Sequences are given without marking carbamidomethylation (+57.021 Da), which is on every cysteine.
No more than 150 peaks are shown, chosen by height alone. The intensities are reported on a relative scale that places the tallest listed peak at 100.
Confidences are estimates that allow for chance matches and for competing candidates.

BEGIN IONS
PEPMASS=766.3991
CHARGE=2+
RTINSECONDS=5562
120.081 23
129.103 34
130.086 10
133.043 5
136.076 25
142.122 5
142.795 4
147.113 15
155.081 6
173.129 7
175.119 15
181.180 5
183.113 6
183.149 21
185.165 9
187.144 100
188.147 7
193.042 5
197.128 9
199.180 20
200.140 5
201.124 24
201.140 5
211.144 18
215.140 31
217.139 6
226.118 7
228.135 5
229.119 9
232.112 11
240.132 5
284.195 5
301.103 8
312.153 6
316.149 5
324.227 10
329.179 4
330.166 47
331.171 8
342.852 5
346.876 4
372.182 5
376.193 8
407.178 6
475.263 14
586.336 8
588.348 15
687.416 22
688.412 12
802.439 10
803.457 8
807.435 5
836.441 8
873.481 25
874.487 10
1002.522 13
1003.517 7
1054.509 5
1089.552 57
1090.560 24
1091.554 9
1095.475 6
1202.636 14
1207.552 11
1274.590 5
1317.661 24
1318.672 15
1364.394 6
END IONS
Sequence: TIDISEADVIVSGGR
Est. probability: 99%
Elemental formula: C64H110N18O25
Precursor mass error: -3.5 ppm
Matched intensity: 58%
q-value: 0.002
Measured neutral mass: 1530.784 Da
Specificity: one end was not made by the enzyme
Order taken from the database: T1-I2, S12-G14
Peak identities: 173.129 [int(IS-CO)] | 175.119 [y1] | 183.113 [int(IS-H2O)] | 187.144 [a2] | 188.147 [a2 iso1] | 197.128 [b2-H2O] | 201.124 [int(IS)] | 215.140 [b2] | 229.119 [int(ID)] | 312.153 [b3-H2O] | 316.149 [int(DIS)] | 330.166 [b3] | 331.171 [b3 iso1] | 376.193 [y4] | 475.263 [y5] | 588.348 [y6] | 687.416 [y7] | 802.439 [y8] | 873.481 [y9] | 874.487 [y9 iso1] | 1002.522 [y10] | 1003.517 [y10 iso1] | 1089.552 [y11] | 1090.560 [y11 iso1] | 1202.636 [y12] | 1317.661 [y13] | 1318.672 [y13 iso1]

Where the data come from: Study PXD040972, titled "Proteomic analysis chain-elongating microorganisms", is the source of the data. A chain-elongating enrichment culture dominated by Clostridium kluyveri was grown in batch bioreactors with ethanol as the only substrate (or with added acetate or butyrate) to test whether the catabolic stoichiometry shifts, for example to direct ethanol-to-hexanoate conversion. Whole-cell shotgun proteomics compared biomass from the inoculum with samples taken at the start of later metabolic phases of the ethanol-only batch, each injected in technical replicate. The sample: organism: Clostridium kluyveri-dominated enrichment culture; material: cell pellet; medium: mineral medium. Proteins were proteolysed with trypsin. Which instrument and fragmentation? Q Exactive and HCD.